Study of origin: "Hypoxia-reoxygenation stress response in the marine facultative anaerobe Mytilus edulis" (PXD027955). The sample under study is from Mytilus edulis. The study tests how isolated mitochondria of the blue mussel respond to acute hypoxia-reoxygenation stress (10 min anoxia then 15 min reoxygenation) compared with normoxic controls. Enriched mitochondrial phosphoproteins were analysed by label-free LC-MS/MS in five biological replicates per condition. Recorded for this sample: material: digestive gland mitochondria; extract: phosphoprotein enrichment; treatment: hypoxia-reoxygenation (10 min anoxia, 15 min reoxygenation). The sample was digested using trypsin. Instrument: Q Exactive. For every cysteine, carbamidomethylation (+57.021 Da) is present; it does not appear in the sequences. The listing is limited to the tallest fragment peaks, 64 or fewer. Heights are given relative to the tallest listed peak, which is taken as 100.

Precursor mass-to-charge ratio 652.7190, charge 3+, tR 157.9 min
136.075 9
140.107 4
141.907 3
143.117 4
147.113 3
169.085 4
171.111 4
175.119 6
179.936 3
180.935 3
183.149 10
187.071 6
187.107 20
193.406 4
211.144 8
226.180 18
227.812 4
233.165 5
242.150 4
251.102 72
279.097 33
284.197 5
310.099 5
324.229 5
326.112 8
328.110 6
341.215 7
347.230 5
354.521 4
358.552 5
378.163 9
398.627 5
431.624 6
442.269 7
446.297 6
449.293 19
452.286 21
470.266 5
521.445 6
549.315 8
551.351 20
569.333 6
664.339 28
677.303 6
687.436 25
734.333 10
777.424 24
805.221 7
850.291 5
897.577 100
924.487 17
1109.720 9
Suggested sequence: DYVLGEGILVPLLQVLSK (99%)
Elemental formula: C92H154N20O26
Mass error: +0.4 ppm
Intensity explained: 64%
Order taken from the database: D1-Y2, L4-E6, L9-V10, P11-L12, L13-Q14, L16-S17
Explained peaks:
136.075 9 imm Y
140.107 4 ?
141.907 3 ?
143.117 4 int LG-CO
147.113 3 y1
169.085 4 ?
171.111 4 int LG
175.119 6 ?
179.936 3 ?
180.935 3 ?
183.149 10 int PL-CO
187.071 6 int GE
187.107 20 ?
193.406 4 ?
211.144 8 int PL
226.180 18 ?
227.812 4 ?
233.165 5 ?
242.150 4 int LQ
251.102 72 a2
279.097 33 b2
284.197 5 int GIL
310.099 5 ?
324.229 5 int PLL
326.112 8 ?
328.110 6 ?
341.215 7 int LQV
347.230 5 y3
354.521 4 ?
358.552 5 ?
378.163 9 b3
398.627 5 ?
431.624 6 ?
442.269 7 ?
446.297 6 y4
449.293 19 y8++
452.286 21 int PLLQ
470.266 5 ?
521.445 6 ?
549.315 8 ?
551.351 20 int PLLQV
569.333 6 ?
664.339 28 ?
677.303 6 b6
687.436 25 y6
734.333 10 b7
777.424 24 ?
805.221 7 ?
850.291 5 ?
897.577 100 y8
924.487 17 ?
1109.720 9 y10